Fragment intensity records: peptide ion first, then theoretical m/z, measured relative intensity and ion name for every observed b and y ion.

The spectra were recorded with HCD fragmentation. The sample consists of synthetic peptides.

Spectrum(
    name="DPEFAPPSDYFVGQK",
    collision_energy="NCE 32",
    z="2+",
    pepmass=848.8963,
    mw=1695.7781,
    peakList=[(147.113,700,"y1"),(213.087,1600,"b2"),(332.193,800,"y3"),(342.130,5898,"b3"),(431.261,400,"y4"),(489.198,2100,"b4"),(560.235,3501,"b5"),(569.282,2300,"y10^2+"),(578.330,600,"y5"),(741.393,900,"y6"),(943.452,200,"y8"),(1040.505,1899,"y9"),(1137.557,10000,"y10"),(1208.595,1600,"y11"),(1355.663,400,"y12")]
)

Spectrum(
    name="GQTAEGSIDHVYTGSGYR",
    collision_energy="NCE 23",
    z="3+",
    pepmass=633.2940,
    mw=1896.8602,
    peakList=[(186.087,2500,"b2"),(287.135,1000,"b3"),(358.172,300,"b4"),(487.215,200,"b5"),(520.251,300,"y9^2+"),(539.257,600,"y5"),(577.765,300,"y10^2+"),(634.307,300,"y11^2+"),(640.305,600,"y6"),(677.823,400,"y12^2+"),(706.334,3501,"y13^2+"),(770.855,3701,"y14^2+"),(803.368,900,"y7"),(806.374,5000,"y15^2+"),(856.897,10000,"y16^2+"),(902.437,300,"y8")]
)

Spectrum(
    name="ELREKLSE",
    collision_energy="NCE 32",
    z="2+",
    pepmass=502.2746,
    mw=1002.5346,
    peakList=[(148.060,3301,"y1"),(235.092,10000,"y2"),(385.232,2700,"b6^2+"),(428.748,3101,"b7^2+"),(437.753,3899,"y7^2+"),(656.373,5098,"b5"),(769.457,4500,"b6")]
)

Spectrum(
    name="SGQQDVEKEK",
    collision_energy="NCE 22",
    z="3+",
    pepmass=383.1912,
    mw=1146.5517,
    peakList=[(145.061,3000,"b2"),(147.113,600,"y1"),(202.629,100,"y3^2+"),(267.150,100,"y4^2+"),(273.119,500,"b3"),(276.155,400,"y2"),(316.684,1200,"y5^2+"),(374.198,800,"y6^2+"),(401.178,200,"b4"),(404.250,700,"y3"),(438.227,2700,"y7^2+"),(502.256,3501,"y8^2+"),(516.205,900,"b5"),(530.767,10000,"y9^2+"),(533.293,1600,"y4"),(632.361,500,"y5"),(747.388,700,"y6"),(875.447,500,"y7")]
)

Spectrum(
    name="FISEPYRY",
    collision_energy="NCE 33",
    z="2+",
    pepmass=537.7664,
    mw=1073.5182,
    peakList=[(182.081,700,"y1"),(261.160,1000,"b2"),(299.653,300,"y4^2+"),(338.182,100,"y2"),(348.192,200,"b3"),(501.246,100,"y3"),(598.298,3501,"y4"),(727.341,700,"y5"),(814.373,10000,"y6"),(927.457,600,"y7")]
)

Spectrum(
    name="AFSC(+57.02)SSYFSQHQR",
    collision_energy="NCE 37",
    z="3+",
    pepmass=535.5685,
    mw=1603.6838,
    peakList=[(175.119,2600,"y1"),(219.113,3101,"b2"),(220.622,500,"y3^2+"),(303.178,3201,"y2"),(306.145,500,"b3"),(328.167,600,"y5^2+"),(401.701,1801,"y6^2+"),(440.236,4399,"y3"),(483.233,900,"y7^2+"),(526.749,1300,"y8^2+"),(568.295,2900,"y4"),(570.265,1400,"y9^2+"),(650.280,900,"y10^2+"),(655.327,10000,"y5"),(693.796,700,"y11^2+"),(802.395,9800,"y6"),(965.459,4199,"y7"),(1052.491,3899,"y8"),(1139.523,6499,"y9")]
)

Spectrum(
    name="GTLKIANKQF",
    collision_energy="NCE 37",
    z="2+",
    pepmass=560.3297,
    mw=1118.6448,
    peakList=[(159.076,3831,"b2"),(166.086,7554,"y1"),(272.160,851,"b3"),(294.145,3298,"y2"),(400.255,2659,"b4"),(422.240,1383,"y3"),(424.753,1277,"y7^2+"),(477.790,1809,"b9^2+"),(481.295,425,"y8^2+"),(513.340,10000,"b5"),(536.283,1595,"y4"),(584.377,6807,"b6"),(607.320,2874,"y5"),(698.420,3403,"b7"),(720.404,2979,"y6"),(826.515,3191,"b8"),(848.499,2979,"y7"),(961.583,532,"y8")]
)

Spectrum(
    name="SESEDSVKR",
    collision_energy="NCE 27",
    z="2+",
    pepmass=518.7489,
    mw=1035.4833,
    peakList=[(175.119,1250,"y1"),(217.082,5938,"b2"),(303.214,625,"y2"),(304.114,938,"b3"),(410.712,8750,"y7^2+"),(475.233,1250,"y8^2+"),(489.314,1562,"y4"),(548.183,312,"b5"),(604.341,2500,"y5"),(733.384,1875,"y6"),(820.416,10000,"y7")]
)

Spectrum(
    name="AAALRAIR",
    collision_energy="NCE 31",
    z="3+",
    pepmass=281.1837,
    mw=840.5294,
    peakList=[(143.081,2500,"b2"),(175.119,7300,"y1"),(258.174,500,"y4^2+"),(288.203,800,"y2"),(314.716,1400,"y5^2+"),(350.235,8398,"y6^2+"),(359.240,3401,"y3"),(385.753,10000,"y7^2+"),(483.304,800,"b5"),(515.341,300,"y4")]
)

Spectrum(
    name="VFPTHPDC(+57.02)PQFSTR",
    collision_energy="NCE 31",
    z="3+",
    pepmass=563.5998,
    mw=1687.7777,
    peakList=[(175.119,800,"y1"),(247.144,1899,"b2"),(276.167,100,"y2"),(363.199,700,"y3"),(368.193,800,"y6^2+"),(448.208,200,"y7^2+"),(510.267,1801,"y4"),(554.248,1500,"y9^2+"),(622.777,3799,"y10^2+"),(638.326,300,"y5"),(673.301,800,"y11^2+"),(707.316,600,"b12^2+"),(721.828,10000,"y12^2+"),(735.378,1300,"y6"),(795.362,1400,"y13^2+"),(895.409,1400,"y7"),(1010.436,500,"y8"),(1107.489,7100,"y9"),(1244.548,200,"y10")]
)